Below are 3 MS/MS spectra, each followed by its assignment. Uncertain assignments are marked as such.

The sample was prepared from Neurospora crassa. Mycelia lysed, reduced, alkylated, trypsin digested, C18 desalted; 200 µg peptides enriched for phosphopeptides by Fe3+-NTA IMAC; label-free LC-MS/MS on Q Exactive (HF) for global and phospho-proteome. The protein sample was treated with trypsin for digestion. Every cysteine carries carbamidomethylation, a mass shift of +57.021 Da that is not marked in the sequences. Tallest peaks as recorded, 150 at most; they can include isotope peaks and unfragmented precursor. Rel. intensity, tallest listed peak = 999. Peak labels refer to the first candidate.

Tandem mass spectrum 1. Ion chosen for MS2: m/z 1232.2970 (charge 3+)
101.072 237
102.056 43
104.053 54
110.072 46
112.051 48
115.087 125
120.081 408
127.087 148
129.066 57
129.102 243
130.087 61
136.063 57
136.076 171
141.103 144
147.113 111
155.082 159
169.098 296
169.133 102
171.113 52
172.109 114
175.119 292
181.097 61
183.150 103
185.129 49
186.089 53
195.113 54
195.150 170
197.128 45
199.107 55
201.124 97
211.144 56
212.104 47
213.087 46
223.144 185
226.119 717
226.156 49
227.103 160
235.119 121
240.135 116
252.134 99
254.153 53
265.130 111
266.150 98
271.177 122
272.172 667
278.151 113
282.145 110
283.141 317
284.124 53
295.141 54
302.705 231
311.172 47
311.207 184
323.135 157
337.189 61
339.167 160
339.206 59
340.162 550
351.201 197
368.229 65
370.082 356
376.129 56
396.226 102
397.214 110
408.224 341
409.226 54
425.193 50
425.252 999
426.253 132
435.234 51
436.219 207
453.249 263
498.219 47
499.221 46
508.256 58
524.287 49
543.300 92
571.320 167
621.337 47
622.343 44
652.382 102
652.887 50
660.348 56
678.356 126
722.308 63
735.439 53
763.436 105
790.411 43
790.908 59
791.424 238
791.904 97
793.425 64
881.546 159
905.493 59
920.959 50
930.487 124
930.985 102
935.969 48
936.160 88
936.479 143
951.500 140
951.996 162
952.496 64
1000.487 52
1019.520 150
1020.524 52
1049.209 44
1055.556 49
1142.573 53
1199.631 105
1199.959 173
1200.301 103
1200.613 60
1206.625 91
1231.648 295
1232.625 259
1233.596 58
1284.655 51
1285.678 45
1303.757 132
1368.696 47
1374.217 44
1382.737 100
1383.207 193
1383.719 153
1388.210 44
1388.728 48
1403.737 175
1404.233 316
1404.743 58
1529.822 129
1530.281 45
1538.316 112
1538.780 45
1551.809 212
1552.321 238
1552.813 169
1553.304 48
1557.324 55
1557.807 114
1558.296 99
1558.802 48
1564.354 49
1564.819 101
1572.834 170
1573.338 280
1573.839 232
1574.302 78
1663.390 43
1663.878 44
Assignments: 147.113 [y1 +K] | 881.546 [y8] | 1303.757 [y12] | 652.382 [y12^2+] | 185.129 [b2 +IA] | 1019.520 [b9] | 1284.655 [b12 +PPA] | 129.102 [y1-18] | 130.087 [y1-17] | 101.072 [immonium Q] | 102.056 [immonium E] | 110.072 [immonium H] | 652.887 [y12^2+ iso1] | 1020.524 [b9 iso1]
ID: IAIPHTEEQPPAPPT[Phospho]PAPAPAPEPEPVPKPVEAIK via the M+2 peak
Confidence in the match: 55%

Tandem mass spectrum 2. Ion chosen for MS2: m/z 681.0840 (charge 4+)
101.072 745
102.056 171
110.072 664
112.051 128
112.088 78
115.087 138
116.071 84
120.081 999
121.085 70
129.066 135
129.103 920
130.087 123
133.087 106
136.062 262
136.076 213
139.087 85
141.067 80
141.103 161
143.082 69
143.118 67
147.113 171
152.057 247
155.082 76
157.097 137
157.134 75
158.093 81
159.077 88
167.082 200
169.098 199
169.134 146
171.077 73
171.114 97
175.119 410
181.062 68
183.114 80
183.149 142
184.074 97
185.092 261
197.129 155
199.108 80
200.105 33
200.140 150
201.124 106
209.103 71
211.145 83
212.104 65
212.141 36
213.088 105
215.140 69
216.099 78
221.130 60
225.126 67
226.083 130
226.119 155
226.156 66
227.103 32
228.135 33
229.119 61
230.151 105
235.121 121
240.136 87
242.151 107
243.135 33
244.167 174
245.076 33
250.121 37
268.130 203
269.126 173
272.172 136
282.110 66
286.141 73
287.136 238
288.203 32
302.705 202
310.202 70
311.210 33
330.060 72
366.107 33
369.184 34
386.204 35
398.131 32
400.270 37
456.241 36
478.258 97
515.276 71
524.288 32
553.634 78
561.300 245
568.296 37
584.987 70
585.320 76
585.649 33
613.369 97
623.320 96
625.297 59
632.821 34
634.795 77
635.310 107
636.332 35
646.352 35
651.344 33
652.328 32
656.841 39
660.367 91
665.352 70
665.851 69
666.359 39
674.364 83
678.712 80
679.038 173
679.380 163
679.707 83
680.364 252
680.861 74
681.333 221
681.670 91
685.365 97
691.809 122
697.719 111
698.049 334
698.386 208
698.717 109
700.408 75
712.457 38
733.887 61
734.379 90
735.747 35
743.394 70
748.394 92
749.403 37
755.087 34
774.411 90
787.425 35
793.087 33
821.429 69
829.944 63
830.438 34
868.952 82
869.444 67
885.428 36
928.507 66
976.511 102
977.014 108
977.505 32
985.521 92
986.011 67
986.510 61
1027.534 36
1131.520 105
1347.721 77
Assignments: 175.119 [y1 +R] | 272.172 [y2 +P] | 400.270 [y3 +K] | 712.457 [y6 +AQL] | 1347.721 [y12] | 674.364 [y12^2+] | 985.521 [y18^2+] | 159.077 [b2 +AS] | 287.136 [b3 +Q] | 386.204 [b4 +V] | 158.093 [y1-17] | 665.352 [y12-18^2+] | 733.887 [y13-18^2+] | 734.379 [y13-17^2+] | 976.511 [y18-18^2+] | 141.067 [b2-18] | 269.126 [b3-18] | 369.184 [b4-17] | 101.072 [immonium Q] | 102.056 [immonium E] | 110.072 [immonium H] | 112.088 [immonium R-17] | 665.851 [y12-18^2+ iso1] | 666.359 [y12-18^2+ iso2] | 977.014 [y18-18^2+ iso1]
ID: ASQVPST[Phospho]PSTTVHPHNASEAQLKPR via the M+1 peak
Confidence in the match: 30%
Other contenders: ASQVPSTPS[Phospho]TTVHPHNASEAQLKPR via the M+1 peak, probability 15%; ASQVPS[Phospho]TPSTTVHPHNASEAQLKPR via the M+1 peak, probability 10%; ASQVPSTPSTT[Phospho]VHPHNASEAQLKPR via the M+1 peak, probability 10%

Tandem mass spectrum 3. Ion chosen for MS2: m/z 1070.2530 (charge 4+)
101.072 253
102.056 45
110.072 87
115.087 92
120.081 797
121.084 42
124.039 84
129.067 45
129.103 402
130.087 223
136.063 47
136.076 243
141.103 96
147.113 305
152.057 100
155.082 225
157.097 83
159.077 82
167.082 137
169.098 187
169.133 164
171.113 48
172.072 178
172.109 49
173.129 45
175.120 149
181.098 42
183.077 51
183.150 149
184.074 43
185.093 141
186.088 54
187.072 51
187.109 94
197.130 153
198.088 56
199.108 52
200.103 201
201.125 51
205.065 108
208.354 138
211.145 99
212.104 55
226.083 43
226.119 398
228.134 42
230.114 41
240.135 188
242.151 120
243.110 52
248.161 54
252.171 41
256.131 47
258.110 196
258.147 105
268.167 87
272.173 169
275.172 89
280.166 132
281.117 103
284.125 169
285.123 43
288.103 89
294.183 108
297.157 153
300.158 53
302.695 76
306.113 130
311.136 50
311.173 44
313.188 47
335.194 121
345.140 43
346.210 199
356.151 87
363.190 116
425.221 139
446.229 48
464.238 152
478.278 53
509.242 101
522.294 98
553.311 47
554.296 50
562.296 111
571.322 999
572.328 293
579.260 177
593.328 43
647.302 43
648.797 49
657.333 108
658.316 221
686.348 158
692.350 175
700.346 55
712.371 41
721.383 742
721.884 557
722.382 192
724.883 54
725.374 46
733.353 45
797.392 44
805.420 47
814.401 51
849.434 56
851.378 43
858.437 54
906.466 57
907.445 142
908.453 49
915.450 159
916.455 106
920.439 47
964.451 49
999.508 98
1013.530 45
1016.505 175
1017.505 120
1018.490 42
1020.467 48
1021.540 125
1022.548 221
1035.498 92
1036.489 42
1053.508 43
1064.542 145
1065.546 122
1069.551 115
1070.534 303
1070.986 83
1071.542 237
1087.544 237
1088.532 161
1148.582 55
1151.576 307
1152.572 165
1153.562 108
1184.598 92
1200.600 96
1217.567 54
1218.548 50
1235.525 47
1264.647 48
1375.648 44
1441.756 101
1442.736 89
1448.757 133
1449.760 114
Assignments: 147.113 [y1 +K] | 363.190 [y3 +TD] | 849.434 [y8] | 425.221 [y8^2+] | 1035.498 [y10 +DA] | 1148.582 [y11 +L] | 1441.756 [y14 +PPV] | 721.383 [y14^2+] | 129.103 [y1-18] | 130.087 [y1-17] | 509.242 [y10-18^2+] | 712.371 [y14-18^2+] | 187.109 [a2] | 101.072 [immonium Q] | 102.056 [immonium E] | 110.072 [immonium H] | 136.076 [immonium Y] | 721.884 [y14^2+ iso1] | 722.382 [y14^2+ iso2]
ID: DVQES[Phospho]TSM[Oxidation]VPN[Deamidated]SPAIPSHIQTENYIPPVLDASSQAITDK via the M+1 peak
Confidence in the match: 10%
Other contenders: DVQES[Phospho]TSM[Oxidation]VPNSPAIPSHIQTEN[Deamidated]YIPPVLDASSQAITDK via the M+1 peak, probability 10%; DVQESTSM[Oxidation]VPNSPAIPSHIQTENY[Phospho]IPPVLDASSQAITDK via the M+2 peak, probability 10%; DVQES[Phospho]TSM[Oxidation]VPNSPAIPSHIQTENYIPPVLDASSQAITDK via the M+2 peak, probability 5%